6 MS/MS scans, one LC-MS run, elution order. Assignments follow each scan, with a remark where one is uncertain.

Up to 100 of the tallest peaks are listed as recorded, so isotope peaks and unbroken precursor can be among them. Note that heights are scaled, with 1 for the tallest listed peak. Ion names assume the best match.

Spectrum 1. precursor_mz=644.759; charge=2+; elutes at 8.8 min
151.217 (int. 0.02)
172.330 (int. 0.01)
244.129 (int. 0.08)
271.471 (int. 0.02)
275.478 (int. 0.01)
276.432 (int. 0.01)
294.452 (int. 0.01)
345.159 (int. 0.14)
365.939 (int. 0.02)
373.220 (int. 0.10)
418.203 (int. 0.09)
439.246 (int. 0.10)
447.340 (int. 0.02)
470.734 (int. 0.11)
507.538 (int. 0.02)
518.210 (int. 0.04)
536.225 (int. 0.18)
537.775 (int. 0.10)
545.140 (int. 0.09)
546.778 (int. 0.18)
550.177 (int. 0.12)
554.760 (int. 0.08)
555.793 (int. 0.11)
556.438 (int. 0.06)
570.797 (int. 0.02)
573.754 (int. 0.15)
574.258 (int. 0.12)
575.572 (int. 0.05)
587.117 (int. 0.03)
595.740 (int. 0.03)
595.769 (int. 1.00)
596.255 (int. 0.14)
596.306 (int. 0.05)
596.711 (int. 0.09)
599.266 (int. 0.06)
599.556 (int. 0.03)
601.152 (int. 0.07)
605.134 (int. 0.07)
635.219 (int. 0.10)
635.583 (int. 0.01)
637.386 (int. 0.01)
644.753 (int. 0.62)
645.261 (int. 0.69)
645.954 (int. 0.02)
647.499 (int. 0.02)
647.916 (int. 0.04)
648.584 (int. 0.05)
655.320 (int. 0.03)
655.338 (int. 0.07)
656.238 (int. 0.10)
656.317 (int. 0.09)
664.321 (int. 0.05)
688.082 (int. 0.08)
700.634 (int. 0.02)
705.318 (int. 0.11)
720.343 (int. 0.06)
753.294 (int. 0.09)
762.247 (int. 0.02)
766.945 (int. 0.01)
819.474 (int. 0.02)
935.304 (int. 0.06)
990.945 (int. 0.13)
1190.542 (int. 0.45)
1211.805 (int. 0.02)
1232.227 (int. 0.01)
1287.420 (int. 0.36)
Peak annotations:
595.769,p-H3PO4^2+
536.225,b4
656.238,y5
418.203,y3
753.294,y6
518.210,b4-H2O
655.320,y6-H3PO4
ID: T(ph)PRTPAS(ph)QDR
P(correct): 0.65
Other candidates: TPRT(ph)PAS(ph)QDR 0.20
Too few site-determining ions to place the modification firmly.
From protein: Cell division cycle 5-like protein (CDC5L, Q99459)

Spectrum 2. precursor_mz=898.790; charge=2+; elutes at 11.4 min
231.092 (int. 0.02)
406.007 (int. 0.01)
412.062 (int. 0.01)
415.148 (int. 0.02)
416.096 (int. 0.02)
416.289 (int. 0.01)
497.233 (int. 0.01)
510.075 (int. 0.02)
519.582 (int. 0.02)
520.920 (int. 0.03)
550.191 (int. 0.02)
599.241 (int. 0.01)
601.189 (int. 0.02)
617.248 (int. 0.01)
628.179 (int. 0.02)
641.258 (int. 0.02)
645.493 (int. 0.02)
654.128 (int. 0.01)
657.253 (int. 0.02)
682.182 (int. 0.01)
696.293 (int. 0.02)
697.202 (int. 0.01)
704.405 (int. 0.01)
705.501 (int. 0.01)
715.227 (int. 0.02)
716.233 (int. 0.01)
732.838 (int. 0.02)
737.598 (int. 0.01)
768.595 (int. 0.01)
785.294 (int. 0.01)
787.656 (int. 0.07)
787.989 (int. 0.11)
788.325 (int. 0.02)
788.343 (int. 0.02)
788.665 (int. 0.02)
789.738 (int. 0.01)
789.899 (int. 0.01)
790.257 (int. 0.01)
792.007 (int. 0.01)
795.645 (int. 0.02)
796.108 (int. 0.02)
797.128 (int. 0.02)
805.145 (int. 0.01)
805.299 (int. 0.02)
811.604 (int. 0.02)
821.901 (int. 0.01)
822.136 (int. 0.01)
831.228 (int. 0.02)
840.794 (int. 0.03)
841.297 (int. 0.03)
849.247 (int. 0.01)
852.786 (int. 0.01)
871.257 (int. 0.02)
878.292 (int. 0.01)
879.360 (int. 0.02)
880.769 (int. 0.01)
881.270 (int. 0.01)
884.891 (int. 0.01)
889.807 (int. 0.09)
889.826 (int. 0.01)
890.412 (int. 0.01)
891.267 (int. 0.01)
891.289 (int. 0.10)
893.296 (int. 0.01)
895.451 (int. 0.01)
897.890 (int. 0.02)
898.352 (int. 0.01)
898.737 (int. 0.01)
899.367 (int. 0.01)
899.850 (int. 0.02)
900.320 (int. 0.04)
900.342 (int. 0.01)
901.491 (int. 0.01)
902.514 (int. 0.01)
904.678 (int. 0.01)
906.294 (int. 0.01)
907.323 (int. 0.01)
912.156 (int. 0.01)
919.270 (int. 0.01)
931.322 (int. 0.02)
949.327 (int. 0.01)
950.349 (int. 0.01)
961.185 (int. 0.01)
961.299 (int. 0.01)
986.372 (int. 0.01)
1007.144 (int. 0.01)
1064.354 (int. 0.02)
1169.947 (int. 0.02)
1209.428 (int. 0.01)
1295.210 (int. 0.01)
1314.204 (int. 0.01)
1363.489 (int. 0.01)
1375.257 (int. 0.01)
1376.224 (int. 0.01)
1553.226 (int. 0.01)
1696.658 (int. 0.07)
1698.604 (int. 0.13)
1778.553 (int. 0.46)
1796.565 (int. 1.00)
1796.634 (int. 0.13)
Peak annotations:
1796.565,p
891.289,a8
601.189,y5
416.096,b3-H2O
1064.354,y9
715.227,y6
628.179,b5-H2O
931.322,y8-H2O
1363.489,y12
716.233,y6 isotope
878.292,y7
919.270,b8
617.248,y6-H3PO4
949.327,y8
ID: EHS(ph)PDSDAYNS(ph)GDDK
P(correct): 0.85
Other candidates: another sequence or form 0.15
PTMs: phosphorylation on S3 and phosphorylation on S11 | From protein: Zinc finger CCCH domain-containing protein 13 (ZC3H13, Q5T200)

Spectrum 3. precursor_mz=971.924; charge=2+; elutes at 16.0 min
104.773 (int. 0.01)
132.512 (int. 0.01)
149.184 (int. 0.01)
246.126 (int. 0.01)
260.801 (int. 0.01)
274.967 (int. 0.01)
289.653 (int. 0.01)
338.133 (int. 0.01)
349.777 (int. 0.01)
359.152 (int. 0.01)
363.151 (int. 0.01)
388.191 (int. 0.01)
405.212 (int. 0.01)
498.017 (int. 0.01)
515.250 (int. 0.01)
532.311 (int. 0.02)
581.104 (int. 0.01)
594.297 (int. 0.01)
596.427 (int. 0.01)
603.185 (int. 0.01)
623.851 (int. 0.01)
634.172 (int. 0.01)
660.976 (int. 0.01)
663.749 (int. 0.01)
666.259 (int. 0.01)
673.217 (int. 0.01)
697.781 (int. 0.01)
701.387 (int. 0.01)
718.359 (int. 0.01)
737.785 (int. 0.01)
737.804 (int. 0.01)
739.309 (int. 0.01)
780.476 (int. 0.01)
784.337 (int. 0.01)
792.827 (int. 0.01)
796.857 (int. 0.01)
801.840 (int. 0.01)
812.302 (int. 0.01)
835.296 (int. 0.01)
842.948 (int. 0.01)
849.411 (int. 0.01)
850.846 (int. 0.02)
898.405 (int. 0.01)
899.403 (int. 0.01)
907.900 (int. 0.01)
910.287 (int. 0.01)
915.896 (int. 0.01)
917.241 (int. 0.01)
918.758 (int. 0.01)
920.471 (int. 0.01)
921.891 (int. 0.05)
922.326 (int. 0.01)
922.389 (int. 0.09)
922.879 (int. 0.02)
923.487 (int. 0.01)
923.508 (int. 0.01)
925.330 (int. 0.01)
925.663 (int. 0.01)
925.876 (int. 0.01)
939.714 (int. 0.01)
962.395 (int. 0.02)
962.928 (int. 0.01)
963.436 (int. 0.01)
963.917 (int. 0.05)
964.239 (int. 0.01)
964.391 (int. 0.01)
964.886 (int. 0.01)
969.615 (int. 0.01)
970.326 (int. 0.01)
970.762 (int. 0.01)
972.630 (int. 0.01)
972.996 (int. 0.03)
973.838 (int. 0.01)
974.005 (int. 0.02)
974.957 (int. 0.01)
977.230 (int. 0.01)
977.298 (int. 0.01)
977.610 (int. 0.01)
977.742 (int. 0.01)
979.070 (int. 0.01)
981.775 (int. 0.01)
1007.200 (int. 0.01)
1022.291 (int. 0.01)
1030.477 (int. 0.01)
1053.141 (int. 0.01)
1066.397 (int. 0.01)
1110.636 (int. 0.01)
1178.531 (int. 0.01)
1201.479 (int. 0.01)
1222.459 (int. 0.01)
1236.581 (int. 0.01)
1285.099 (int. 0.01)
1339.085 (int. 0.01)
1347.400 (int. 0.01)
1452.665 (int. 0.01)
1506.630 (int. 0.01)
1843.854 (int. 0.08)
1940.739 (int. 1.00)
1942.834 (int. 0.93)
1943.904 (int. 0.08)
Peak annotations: none made
ID: no reliable match

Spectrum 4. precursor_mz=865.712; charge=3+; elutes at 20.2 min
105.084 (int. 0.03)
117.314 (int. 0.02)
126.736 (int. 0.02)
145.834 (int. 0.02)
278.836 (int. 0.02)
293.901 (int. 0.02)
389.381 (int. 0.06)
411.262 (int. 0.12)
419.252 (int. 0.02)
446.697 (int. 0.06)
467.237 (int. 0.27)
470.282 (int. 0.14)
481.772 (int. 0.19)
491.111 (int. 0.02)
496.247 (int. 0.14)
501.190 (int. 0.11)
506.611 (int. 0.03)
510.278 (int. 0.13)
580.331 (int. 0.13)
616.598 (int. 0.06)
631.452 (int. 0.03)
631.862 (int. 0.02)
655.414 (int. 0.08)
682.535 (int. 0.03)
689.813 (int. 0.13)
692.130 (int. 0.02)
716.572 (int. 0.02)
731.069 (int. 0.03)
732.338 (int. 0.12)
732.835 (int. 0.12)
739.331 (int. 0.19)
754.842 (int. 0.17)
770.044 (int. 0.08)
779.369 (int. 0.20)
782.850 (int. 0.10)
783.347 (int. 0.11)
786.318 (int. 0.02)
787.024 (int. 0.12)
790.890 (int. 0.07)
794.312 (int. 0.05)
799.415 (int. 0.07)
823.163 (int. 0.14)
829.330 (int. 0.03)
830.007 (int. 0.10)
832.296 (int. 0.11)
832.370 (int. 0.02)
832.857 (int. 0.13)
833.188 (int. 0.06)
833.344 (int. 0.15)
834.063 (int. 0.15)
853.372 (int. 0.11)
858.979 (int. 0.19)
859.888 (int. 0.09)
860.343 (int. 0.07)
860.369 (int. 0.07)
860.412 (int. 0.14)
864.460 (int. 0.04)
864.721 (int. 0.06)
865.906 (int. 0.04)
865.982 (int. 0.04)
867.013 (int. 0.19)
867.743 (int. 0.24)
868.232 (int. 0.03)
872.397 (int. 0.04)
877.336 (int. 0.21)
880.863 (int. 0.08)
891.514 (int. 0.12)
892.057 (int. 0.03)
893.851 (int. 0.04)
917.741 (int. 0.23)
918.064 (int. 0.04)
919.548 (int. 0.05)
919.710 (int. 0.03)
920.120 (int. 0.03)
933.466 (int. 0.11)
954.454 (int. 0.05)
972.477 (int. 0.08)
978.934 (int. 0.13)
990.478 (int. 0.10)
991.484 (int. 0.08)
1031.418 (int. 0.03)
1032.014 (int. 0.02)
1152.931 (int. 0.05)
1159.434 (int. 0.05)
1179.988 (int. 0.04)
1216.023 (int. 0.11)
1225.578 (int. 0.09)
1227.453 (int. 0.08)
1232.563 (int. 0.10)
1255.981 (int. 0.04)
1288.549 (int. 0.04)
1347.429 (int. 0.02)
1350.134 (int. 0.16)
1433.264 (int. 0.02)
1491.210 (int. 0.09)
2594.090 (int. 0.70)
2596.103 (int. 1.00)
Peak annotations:
467.237,y9^2+
877.336,b8
779.369,b8-H3PO4
689.813,b14-H3PO4^2+
732.835,y14^2+ isotope
732.338,y14^2+
783.347,y15^2+ isotope
933.466,y9
990.478,y10
782.850,y15^2+
859.888,y17^2+
991.484,y10 isotope
972.477,y10-H2O
794.312,b15-H2O^2+
1179.988,y23^2+
1031.418,b10
ID: HVTTAEGT(ph)PGTTDQEGPPPDGPPEK
P(correct): 0.35
Other candidates: HVTT(ph)AEGTPGTTDQEGPPPDGPPEK 0.30; HVT(ph)TAEGTPGTTDQEGPPPDGPPEK 0.20
Too few site-determining ions to place the modification firmly.
From protein: AT-rich interactive domain-containing protein 1A (ARID1A, O14497)

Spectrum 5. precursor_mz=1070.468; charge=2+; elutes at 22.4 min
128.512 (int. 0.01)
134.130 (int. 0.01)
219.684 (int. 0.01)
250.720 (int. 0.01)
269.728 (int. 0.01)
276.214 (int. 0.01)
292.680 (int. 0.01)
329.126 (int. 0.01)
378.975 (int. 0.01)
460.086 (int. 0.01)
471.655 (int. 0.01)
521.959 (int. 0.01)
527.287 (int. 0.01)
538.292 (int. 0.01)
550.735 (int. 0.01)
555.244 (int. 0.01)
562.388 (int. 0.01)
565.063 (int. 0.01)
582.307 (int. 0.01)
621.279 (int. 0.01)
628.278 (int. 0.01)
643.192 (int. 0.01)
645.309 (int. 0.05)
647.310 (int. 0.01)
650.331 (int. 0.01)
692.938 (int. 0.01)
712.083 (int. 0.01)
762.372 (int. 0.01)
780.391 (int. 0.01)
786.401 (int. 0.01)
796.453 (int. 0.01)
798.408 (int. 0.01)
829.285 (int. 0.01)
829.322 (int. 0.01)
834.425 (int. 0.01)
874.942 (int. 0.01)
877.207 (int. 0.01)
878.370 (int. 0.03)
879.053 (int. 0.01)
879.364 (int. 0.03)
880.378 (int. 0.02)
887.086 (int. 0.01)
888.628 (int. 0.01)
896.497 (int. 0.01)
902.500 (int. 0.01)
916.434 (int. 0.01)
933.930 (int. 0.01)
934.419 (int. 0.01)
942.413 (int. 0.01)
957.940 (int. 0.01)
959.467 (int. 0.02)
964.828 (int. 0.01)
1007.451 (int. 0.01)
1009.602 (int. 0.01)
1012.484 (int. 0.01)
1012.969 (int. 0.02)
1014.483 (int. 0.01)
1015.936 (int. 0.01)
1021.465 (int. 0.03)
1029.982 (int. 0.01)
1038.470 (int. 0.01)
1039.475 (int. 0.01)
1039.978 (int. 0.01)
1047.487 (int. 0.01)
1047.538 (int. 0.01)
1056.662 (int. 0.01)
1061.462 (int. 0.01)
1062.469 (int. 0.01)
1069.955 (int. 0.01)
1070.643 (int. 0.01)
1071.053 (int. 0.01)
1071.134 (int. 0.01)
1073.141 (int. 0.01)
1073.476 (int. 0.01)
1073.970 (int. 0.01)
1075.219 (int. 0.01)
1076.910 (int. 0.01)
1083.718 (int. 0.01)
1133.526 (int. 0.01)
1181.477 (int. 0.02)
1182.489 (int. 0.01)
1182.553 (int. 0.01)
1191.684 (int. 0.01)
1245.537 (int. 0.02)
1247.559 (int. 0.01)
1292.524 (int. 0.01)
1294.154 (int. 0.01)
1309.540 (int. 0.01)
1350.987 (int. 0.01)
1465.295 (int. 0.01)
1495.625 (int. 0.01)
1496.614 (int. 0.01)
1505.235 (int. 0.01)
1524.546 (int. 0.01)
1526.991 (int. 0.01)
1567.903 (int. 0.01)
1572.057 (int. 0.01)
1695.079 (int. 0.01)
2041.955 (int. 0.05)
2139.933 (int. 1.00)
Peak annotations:
2139.933,p
645.309,b6
878.370,y8
1181.477,y11
959.467,b9
1245.537,b12-NH3
628.278,b6-NH3
1309.540,y12
1038.470,p-CH4SO^2+
1292.524,y12-NH3
527.287,y5
329.126,b3-H2O
780.391,y8-H3PO4
1133.526,b11
1182.489,y11 isotope
1061.462,p-H2O^2+
1495.625,y14
ID: M(ox)QAGQISVQSSEPSS(ph)PEPGK
P(correct): 0.70
Other candidates: M(ox)QAGQISVQSSEPS(ph)SPEPGK 0.15; another sequence or form 0.15
Too few site-determining ions to place the modification firmly.
From protein: Zinc finger E-box-binding homeobox 1 (ZEB1, P37275)

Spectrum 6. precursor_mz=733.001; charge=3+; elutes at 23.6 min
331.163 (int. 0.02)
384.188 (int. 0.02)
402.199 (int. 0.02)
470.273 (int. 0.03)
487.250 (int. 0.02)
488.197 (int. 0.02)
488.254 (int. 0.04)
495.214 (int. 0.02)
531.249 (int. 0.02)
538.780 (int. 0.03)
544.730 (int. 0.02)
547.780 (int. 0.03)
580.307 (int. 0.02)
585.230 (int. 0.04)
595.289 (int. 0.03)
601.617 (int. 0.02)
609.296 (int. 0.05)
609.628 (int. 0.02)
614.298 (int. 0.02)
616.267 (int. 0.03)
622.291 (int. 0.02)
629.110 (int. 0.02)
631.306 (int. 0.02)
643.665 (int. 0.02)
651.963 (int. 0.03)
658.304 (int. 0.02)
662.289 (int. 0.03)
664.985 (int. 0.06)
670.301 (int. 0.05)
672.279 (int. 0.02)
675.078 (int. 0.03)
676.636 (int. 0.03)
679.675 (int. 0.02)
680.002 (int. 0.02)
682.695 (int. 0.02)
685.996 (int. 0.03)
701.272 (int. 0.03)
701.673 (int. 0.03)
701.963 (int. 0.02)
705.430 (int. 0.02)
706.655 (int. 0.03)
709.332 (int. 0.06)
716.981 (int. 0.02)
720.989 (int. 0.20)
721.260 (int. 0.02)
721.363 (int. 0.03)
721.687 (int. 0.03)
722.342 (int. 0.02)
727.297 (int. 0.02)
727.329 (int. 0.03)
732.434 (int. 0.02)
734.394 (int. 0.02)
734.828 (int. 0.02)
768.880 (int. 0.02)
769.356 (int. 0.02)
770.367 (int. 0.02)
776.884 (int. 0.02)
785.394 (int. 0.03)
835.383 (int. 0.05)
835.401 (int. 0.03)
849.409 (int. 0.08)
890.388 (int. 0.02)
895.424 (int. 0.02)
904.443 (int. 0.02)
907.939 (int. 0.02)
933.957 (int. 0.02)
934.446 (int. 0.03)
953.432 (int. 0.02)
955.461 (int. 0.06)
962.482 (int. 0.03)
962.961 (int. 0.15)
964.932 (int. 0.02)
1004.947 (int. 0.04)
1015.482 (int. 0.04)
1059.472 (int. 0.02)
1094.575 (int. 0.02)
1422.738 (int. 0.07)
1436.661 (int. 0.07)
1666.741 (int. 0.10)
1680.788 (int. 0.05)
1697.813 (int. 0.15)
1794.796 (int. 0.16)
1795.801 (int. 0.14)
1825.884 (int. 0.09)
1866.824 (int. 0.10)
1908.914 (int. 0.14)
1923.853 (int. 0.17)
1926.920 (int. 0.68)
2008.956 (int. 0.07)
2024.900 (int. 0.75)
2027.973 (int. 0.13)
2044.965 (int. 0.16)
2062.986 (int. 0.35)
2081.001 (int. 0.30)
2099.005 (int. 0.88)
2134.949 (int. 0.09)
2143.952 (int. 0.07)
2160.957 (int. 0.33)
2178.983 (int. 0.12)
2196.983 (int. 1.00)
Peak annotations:
2196.983,p
2024.900,y18
1926.920,y18-H3PO4
1923.853,y17
1697.813,y15-H3PO4
2027.973,y19-H3PO4
1666.741,y14
1866.824,y16
1825.884,y17-H3PO4
849.409,y15-H3PO4^2+
1436.661,y12
585.230,y5
662.289,y11^2+
727.329,p-NH3^3+
547.780,y10-H3PO4^2+
487.250,y5-H3PO4
1094.575,y10-H3PO4
331.163,b4
953.432,y17-H2O^2+
769.356,y13^2+
384.188,b5-H2O
402.199,b5
531.249,b6
ID: ATTGAEETLMHDQVKPSSS(ph)K
P(correct): 0.35
Other candidates: ATTGAEETLMHDQVKPS(ph)SSK 0.30; ATTGAEETLMHDQVKPSS(ph)SK 0.30
Too few site-determining ions to place the modification firmly.
From protein: Dual E2 ubiquitin-conjugating enzyme/E3 ubiquitin-protein ligase BIRC6 (BIRC6, Q9NR09)

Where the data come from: Species of origin: Homo sapiens. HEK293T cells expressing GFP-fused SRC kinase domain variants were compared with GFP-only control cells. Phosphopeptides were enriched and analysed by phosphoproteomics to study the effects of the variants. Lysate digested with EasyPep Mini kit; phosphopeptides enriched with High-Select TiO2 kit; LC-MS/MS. The sample: strain: HEK293T; material: cell lysate; extract: TiO2 phosphopeptide enrichment; genotype: GFP only (control). The proteins had been digested by trypsin.